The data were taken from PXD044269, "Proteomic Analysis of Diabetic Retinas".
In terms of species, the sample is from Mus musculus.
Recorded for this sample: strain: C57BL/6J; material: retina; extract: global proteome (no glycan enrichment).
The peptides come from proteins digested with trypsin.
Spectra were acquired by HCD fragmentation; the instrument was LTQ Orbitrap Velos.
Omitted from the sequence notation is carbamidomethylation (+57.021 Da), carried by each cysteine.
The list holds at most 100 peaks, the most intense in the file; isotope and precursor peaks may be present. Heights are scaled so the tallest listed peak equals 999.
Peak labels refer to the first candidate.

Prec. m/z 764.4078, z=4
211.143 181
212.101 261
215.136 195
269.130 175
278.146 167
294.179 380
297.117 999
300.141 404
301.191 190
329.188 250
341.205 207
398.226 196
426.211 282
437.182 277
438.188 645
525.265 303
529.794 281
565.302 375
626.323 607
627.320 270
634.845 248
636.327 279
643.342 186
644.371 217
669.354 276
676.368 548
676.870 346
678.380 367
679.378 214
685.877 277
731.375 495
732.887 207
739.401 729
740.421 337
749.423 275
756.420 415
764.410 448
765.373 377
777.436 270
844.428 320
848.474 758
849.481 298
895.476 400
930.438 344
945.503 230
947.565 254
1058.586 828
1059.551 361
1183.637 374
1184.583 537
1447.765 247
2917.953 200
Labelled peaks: 739.401 is y7+, 626.323 is y6+, 676.368 is b12-H2O++, 1184.583 is y12+, 676.870 is b12-H2O++ isotope, 525.265 is y5+, 426.211 is y4+, 529.794 is b9++, 329.188 is y3+, 634.845 is b11++
Peptide matches:
- KYRIPADVDPLTITSSLSSDGVLTVN[-17.0265]GPR [possible]
Measured neutral mass: 3053.602 Da